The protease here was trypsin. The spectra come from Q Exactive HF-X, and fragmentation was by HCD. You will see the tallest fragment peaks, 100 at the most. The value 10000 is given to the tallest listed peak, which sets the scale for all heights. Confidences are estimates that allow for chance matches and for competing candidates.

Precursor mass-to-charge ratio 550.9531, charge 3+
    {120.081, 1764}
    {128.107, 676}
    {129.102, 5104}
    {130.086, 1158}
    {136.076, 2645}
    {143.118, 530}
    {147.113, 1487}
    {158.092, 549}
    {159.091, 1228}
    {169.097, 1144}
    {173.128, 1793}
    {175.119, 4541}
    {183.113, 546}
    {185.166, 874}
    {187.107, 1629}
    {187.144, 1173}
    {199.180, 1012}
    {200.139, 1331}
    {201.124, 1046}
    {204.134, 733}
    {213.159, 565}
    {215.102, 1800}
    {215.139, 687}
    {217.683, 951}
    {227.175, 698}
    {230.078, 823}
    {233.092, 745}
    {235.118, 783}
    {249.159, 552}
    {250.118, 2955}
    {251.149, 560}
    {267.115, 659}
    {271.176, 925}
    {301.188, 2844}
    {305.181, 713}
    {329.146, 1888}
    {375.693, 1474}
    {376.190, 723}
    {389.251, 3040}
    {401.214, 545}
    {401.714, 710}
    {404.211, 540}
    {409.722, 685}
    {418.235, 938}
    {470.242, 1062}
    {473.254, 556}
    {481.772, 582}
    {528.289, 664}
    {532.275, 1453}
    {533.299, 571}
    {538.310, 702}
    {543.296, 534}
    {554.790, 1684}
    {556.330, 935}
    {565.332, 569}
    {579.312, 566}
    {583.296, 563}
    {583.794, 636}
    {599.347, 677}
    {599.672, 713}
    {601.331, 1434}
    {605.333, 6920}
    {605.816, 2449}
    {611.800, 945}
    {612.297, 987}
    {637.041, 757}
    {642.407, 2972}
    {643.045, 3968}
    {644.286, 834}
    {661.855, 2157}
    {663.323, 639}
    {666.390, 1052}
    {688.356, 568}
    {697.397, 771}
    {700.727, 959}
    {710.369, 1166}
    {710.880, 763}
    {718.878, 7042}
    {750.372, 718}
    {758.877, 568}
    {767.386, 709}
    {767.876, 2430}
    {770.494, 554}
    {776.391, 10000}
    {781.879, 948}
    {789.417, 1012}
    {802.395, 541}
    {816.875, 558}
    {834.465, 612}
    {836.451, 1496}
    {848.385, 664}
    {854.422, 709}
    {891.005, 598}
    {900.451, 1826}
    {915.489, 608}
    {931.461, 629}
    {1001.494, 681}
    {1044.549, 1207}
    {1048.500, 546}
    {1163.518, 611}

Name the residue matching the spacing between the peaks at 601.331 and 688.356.
Observed 87.025, residue mass 87.032, matched to serine (S).

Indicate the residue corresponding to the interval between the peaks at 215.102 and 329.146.
That is a gap of 114.044, so it matches asparagine (N) (residue mass 114.043).

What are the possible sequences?
VDNLTYRTSPDTLR
Match confidence: confident
Runners-up: none found

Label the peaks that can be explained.
y1 +R (175.119), y3 +TL (389.251), y5 +PD (601.331), y6 +S (688.356), y7 +T (789.417), y9 2+ +YR (554.790), y11 2+ +LT (661.855), y12 2+ +N (718.878), y13 2+ +D (776.391), b2 +VD (215.102), b3 +N (329.146), y1-NH3 (158.092), y2-NH3 (271.176), y12-NH3 2+ (710.369), y13-H2O 2+ (767.386), y13-NH3 2+ (767.876), a2 (187.107), imm Y (136.076)

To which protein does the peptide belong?
Serine/arginine-rich splicing factor 2 (Srsf2, Q62093), residues 18 to 31.

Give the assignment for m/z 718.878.
Ion y12 2+ is the peak at m/z 718.878: the last 12 residues (NLTYRTSPDTLR), charge 2+.

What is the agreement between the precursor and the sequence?
Referenced to the computed m/z of 550.9530, the error is +0.1 ppm.